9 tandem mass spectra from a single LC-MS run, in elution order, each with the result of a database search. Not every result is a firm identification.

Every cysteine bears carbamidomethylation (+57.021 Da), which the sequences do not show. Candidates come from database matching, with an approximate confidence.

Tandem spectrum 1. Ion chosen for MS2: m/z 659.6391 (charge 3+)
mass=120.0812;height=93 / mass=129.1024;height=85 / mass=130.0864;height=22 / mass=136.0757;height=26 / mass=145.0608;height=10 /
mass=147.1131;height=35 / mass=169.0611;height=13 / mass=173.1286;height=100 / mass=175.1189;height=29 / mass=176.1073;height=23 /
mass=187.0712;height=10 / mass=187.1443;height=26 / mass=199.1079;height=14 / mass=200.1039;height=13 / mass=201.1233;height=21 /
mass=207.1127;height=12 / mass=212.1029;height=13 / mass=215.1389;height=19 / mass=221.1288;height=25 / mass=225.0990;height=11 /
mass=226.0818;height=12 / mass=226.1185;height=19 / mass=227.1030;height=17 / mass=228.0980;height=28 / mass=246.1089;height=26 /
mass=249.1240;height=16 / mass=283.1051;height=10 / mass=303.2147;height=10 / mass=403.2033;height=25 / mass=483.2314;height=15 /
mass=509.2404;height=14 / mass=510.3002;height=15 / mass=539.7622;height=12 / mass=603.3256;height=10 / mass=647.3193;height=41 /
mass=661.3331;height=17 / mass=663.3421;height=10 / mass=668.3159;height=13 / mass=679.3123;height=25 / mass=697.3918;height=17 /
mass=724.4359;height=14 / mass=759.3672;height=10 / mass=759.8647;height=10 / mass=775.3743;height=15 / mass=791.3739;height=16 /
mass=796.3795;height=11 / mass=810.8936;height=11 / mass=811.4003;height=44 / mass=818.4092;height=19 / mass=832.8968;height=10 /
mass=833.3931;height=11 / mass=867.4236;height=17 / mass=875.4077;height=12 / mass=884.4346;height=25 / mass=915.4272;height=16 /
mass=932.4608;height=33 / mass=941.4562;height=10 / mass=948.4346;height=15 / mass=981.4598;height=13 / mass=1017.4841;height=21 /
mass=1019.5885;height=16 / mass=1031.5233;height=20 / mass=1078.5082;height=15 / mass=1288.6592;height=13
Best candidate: FTFSHPNRDPM[+15.9949]IDNNR (75%)
Ion assignments:
120.0812: immonium F
175.1189: y1
221.1288: a2
249.1240: b2
403.2033: y3
483.2314: b4
647.3193: y11-CH4SO^2
679.3123: y11^2
759.3672: y13-CH4SO^2
759.8647: y13-CH4SO^2 iso1
791.3739: y13^2
875.4077: y7
915.4272: y15^2

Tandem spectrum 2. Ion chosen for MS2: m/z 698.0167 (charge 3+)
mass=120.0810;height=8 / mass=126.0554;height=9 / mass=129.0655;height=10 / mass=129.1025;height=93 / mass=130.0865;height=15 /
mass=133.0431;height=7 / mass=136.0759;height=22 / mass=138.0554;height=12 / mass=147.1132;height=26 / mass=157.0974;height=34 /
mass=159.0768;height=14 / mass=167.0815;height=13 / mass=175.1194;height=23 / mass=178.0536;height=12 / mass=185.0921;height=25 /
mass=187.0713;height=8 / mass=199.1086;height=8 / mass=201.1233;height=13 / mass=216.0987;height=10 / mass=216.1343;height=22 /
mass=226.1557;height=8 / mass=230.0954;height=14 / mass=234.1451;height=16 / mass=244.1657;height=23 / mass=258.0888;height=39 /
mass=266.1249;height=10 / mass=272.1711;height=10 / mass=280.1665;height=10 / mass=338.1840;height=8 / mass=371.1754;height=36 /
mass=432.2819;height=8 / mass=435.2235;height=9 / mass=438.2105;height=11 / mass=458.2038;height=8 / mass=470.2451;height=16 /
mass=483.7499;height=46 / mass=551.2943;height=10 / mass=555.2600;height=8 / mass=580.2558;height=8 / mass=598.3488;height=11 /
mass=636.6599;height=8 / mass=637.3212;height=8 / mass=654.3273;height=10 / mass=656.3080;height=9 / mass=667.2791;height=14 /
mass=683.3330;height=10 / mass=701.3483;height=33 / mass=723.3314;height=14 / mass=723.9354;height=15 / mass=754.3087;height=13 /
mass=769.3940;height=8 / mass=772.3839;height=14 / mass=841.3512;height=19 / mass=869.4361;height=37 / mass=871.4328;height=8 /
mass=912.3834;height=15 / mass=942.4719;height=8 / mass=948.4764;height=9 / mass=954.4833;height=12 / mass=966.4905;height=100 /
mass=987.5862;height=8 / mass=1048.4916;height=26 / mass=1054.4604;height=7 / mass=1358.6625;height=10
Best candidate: PSPCLVGEASKPPAPSEGSPK (90%)
Molecular formula: C90H146N24O31S
Explained intensity: 56%
Protein match: Calmodulin-regulated spectrin-associated protein 3 (CAMSAP3, Q9P1Y5)
Location: 529-549
Order not fixed by the main ion series: P1-S2, P3-L5, G7-K11, P15-S19
Ion assignments:
129.1025: y1-H2O
130.0865: y1-NH3
133.0431: immonium C(cam)
147.1132: y1
157.0974: a2
167.0815: b2-H2O
185.0921: b2
226.1557: y2-H2O
244.1657: y2
371.1754: internal PCL
435.2235: y9^2
458.2038: internal SPCL
470.2451: internal PCLV
483.7499: y10^2
555.2600: b5
636.6599: y19^3
654.3273: b6
656.3080: internal PCLVGE
683.3330: y7-H2O
701.3483: y7
769.3940: y16^2
772.3839: y8
869.4361: y9
948.4764: y10-H2O
954.4833: y19^2
966.4905: y10

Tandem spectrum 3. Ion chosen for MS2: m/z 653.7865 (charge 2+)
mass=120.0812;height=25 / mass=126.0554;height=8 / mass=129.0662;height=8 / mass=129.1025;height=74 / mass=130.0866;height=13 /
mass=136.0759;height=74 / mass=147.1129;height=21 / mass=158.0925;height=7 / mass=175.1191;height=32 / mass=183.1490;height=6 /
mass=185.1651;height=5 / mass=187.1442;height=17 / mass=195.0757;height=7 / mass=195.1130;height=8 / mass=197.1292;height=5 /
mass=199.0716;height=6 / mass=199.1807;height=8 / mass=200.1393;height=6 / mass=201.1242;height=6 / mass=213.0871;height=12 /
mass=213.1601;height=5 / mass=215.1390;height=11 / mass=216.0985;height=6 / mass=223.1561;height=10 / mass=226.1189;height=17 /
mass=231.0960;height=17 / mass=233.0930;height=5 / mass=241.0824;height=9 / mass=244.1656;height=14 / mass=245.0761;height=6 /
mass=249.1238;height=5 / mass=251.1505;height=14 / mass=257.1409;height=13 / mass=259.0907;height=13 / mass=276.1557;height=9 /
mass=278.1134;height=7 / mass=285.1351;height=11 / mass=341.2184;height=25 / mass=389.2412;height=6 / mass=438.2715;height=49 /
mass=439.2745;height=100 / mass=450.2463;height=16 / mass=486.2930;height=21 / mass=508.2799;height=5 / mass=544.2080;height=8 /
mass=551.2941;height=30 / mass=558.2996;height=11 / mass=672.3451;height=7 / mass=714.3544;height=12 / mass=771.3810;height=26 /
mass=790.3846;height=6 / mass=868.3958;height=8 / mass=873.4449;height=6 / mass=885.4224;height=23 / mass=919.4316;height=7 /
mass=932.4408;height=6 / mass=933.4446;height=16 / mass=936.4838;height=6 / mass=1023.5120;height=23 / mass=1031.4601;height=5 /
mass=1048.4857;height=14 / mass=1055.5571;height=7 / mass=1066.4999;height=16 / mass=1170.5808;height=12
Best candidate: EEEEEEKQEK (85%)
Molecular formula: C52H83N13O26
Explained intensity: 19%
Protein match: RNA-binding protein 25 (RBM25, P49756)
Location: 584-593
Order not fixed by the main ion series: E5-Q8
Ion assignments:
129.1025: y1-H2O
130.0866: y1-NH3
147.1129: y1
231.0960: a2
241.0824: b2-H2O
259.0907: b2
276.1557: y2
790.3846: y6
919.4316: y7
1031.4601: y8-NH3
1048.4857: y8

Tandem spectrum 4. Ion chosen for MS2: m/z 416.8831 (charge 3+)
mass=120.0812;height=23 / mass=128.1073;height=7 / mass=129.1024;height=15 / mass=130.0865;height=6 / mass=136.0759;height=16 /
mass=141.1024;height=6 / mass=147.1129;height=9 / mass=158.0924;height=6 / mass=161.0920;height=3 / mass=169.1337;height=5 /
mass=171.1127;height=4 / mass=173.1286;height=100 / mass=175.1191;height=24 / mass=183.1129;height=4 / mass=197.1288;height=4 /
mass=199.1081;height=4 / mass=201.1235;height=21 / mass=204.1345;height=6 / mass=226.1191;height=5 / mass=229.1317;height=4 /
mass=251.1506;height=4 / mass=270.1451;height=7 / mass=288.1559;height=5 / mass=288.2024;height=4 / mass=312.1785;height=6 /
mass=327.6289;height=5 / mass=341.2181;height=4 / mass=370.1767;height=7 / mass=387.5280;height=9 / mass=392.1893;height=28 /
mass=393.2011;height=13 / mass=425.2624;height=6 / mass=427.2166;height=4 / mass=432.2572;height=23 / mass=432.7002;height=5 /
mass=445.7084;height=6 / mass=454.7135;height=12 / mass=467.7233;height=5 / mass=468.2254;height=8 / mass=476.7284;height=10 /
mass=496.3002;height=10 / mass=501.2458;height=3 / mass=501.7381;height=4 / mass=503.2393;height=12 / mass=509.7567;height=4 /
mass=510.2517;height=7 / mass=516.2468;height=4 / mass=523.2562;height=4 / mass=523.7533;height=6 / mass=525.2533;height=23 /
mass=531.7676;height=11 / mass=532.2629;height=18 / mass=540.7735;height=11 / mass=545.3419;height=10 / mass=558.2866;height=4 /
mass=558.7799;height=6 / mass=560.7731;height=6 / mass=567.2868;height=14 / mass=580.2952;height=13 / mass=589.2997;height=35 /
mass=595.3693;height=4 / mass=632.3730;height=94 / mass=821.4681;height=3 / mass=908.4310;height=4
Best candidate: unknown

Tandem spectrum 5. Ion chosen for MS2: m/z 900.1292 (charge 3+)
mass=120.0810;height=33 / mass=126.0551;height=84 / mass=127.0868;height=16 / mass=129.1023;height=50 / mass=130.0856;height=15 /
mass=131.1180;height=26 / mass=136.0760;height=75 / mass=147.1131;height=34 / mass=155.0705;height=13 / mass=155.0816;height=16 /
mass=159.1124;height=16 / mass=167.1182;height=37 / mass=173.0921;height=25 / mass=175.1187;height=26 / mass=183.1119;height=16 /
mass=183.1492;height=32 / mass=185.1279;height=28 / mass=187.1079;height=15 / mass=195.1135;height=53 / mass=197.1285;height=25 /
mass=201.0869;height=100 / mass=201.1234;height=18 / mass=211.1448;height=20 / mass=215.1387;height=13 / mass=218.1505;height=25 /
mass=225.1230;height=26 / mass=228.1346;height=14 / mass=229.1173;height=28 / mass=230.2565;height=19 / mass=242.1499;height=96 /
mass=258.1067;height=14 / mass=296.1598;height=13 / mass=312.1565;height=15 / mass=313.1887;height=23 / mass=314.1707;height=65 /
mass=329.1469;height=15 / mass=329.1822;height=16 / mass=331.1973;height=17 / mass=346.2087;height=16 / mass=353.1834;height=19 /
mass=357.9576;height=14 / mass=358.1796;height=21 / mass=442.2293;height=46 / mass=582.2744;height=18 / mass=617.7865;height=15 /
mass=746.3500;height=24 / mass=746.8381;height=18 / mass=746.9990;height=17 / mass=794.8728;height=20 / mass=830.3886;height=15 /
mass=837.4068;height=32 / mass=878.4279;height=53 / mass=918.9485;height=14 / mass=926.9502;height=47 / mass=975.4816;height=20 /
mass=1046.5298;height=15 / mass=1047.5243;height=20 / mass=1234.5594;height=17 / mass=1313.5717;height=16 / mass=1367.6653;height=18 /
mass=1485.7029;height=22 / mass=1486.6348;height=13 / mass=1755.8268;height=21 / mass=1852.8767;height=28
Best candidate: AELQLPPPPPPGHYGAW[+31.9898]AAQELQAK (35%)
Ion assignments:
129.1023: y1-H2O
130.0856: y1-NH3
136.0760: immonium Y
147.1131: y1
173.0921: a2
201.0869: b2
201.1234: y2-NH3
218.1505: y2
296.1598: b3-H2O
313.1887: internal LQA
314.1707: b3
329.1469: internal AQE
329.1822: y3-NH3
346.2087: y3
442.2293: b4
878.4279: y16^2
926.9502: y17^2
975.4816: y18^2
1367.6653: y12
1755.8268: y16
1852.8767: y17

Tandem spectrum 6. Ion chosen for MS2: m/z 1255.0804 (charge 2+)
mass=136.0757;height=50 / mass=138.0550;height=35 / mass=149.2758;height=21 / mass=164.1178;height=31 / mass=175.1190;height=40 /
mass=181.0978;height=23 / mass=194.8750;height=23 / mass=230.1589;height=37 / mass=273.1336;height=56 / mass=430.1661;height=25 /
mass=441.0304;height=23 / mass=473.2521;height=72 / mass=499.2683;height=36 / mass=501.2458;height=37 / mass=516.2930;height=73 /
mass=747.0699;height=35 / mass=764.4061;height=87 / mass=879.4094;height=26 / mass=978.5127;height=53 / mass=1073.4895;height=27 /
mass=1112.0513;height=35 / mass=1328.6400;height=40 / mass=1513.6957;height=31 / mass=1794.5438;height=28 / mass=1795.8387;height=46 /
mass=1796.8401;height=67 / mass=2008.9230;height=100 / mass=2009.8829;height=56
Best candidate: VTYHPDGPEGQ[+0.9840]AYDVDFTPPFR (75%)
Ion assignments:
136.0757: immonium Y
175.1190: y1
473.2521: a4
499.2683: y4-NH3
501.2458: b4
516.2930: y4
764.4061: y6
978.5127: y8
1073.4895: y19^2
1513.6957: y13
1796.8401: y16
2008.9230: y18

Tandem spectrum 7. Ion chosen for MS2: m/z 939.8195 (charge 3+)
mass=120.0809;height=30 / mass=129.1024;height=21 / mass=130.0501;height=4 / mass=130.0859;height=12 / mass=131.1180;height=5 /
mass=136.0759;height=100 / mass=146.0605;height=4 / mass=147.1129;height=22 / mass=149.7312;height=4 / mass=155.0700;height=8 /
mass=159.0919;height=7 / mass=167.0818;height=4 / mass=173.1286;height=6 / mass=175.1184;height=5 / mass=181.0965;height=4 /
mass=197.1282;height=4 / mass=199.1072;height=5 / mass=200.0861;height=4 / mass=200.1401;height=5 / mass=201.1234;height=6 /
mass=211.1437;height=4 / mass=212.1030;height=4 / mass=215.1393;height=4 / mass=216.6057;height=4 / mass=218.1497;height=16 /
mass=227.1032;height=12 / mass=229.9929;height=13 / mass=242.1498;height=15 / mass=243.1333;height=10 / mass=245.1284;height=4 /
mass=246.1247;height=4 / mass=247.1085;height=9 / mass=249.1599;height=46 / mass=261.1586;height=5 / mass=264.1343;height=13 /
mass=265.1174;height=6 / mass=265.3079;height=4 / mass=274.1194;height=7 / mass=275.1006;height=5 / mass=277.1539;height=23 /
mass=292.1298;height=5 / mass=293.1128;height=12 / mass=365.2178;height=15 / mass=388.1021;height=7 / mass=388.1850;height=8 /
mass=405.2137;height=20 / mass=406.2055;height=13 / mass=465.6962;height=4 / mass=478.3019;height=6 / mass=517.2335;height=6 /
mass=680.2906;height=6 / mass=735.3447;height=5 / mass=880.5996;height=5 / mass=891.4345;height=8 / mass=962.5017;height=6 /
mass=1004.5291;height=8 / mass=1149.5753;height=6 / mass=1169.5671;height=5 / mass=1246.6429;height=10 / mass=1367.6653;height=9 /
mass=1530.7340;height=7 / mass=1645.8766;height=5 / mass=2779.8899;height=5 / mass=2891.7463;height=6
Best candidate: YLQYLEYLSQNRPPPNAYELFAK (90%)
Molecular formula: C133H193N31O37
Explained intensity: 67%
Protein match: Protein arginine N-methyltransferase 5 (PRMT5, O14744)
Location: 280-302
Order not fixed by the main ion series: Y1-L2, Y4-R12, P13-E19
Ion assignments:
120.0809: immonium F
129.1024: y1-H2O
130.0859: y1-NH3
136.0759: immonium Y
147.1129: y1
200.1401: y2-H2O
201.1234: y2-NH3
212.1030: internal PN
215.1393: internal LE-CO
218.1497: y2
242.1498: internal LQ
243.1333: internal LE
249.1599: a2
261.1586: internal LF
264.1343: internal QY-CO
265.1174: internal EY-CO
275.1006: internal EY-H2O
277.1539: b2
292.1298: internal QY
293.1128: internal EY
365.2178: y3
388.1850: b3-NH3
405.2137: b3
406.2055: internal PPPN
478.3019: y4
1246.6429: y11

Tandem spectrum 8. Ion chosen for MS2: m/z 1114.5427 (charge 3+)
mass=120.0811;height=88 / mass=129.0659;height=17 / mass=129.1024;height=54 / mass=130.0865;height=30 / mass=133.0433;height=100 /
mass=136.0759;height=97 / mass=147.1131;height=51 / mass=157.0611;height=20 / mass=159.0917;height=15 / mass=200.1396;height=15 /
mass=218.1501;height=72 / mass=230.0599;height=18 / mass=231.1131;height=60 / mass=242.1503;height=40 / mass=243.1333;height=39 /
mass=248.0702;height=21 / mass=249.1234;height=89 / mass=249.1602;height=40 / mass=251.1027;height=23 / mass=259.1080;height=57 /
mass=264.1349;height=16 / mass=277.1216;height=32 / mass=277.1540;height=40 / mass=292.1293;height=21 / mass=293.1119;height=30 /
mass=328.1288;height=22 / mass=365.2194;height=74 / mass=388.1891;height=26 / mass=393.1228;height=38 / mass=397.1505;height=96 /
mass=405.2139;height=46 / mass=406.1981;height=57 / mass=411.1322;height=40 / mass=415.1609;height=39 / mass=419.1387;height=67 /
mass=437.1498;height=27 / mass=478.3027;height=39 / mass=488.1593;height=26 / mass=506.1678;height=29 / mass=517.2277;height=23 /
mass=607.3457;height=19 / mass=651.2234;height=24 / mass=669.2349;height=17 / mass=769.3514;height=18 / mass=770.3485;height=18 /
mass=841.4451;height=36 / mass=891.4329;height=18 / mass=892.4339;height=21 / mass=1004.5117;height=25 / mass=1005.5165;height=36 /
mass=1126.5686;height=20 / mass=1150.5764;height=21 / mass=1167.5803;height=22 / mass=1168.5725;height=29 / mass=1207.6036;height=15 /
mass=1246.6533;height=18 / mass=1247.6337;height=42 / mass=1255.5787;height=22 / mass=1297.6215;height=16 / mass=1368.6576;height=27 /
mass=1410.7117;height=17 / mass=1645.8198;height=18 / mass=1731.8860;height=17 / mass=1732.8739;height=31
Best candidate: EFCSYLQYLEYLSQNRPPPN[+0.9840]AYELFAK (85%) / EFCSYLQYLEYLSQNRPPPNAYELFAK selected as M+1 (5%)
Molecular formula: C155H221N35O46S
Explained intensity: 71%
Protein match: Protein arginine N-methyltransferase 5 (PRMT5, O14744)
Location: 276-302
Order not fixed by the main ion series: E1-F2, S4-Q7, Y8-L12, Q14-R16, P18-N20, A21-Y22
Ion assignments, taking the likeliest candidate:
120.0811: immonium F
129.1024: y1-H2O
130.0865: y1-NH3
133.0433: immonium C(cam)
136.0759: immonium Y
147.1131: y1
200.1396: y2-H2O
218.1501: y2
230.0599: internal CS-H2O
242.1503: internal LQ
243.1333: internal LE
248.0702: internal CS
249.1234: a2
249.1602: internal YL-CO
251.1027: internal SY
259.1080: b2-H2O
264.1349: internal QY-CO
277.1216: b2
277.1540: internal YL
292.1293: internal QY
293.1119: internal EY
365.2194: y3
388.1891: internal YLE-H2O
393.1228: internal CSY-H2O
405.2139: internal YLQ
406.1981: internal YLE
411.1322: internal CSY
419.1387: b3-H2O
437.1498: b3
478.3027: y4
506.1678: b4-H2O
607.3457: y5
669.2349: b5-H2O
841.4451: y7
1150.5764: y10
1207.6036: y20^2
1247.6337: y11
1645.8198: y14
1732.8739: y15

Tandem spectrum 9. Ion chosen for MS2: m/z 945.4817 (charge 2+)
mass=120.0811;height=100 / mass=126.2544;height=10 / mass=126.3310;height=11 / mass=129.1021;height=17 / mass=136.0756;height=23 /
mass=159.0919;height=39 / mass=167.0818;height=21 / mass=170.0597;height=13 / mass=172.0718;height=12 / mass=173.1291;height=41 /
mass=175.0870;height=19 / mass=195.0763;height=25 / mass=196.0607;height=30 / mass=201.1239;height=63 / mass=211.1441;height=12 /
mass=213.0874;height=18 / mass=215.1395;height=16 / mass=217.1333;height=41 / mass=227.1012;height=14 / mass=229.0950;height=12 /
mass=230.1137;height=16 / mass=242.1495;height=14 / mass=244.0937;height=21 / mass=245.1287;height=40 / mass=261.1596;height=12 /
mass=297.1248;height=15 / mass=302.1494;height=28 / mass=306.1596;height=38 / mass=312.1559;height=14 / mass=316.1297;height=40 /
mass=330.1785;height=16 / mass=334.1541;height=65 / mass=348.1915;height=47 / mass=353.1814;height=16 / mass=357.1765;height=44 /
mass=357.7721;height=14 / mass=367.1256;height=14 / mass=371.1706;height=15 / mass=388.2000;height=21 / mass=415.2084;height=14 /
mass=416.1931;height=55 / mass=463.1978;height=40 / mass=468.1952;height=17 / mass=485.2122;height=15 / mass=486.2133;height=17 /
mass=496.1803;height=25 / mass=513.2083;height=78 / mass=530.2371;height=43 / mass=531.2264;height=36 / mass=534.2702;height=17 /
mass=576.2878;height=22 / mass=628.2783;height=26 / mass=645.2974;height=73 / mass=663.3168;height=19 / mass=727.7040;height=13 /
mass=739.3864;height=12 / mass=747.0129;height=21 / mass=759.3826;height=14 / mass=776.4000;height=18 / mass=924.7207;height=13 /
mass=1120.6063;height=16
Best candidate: SIFWELQDIIPFGNNP (90%)
Molecular formula: C90H128N20O25
Explained intensity: 45%
Protein match: Delta(24)-sterol reductase (DHCR24, Q15392)
Location: 334-349
Order not fixed by the main ion series: S1-I2, Q7-I10, P11-N14, N15-P16
Ion assignments:
120.0811: immonium F
159.0919: immonium W
173.1291: a2
201.1239: b2
213.0874: y2-NH3
230.1137: y2
302.1494: internal PFG
330.1785: b3-H2O
348.1915: b3
357.1765: internal LQD
416.1931: internal PFGN
463.1978: internal FWE
530.2371: internal PFGNN
531.2264: y5-NH3
534.2702: b4
628.2783: y6-NH3
645.2974: y6
663.3168: b5
776.4000: b6

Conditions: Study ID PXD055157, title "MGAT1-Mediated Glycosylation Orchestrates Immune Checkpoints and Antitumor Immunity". Derived from Homo sapiens. Experimental condition: strain: MDA-MB-468; material: cell lysate; extract: anti-Flag immunopurification, on-bead digest. Enzyme used for proteolysis: trypsin. The measurements used Q Exactive Plus as the mass spectrometer and HCD for fragmentation.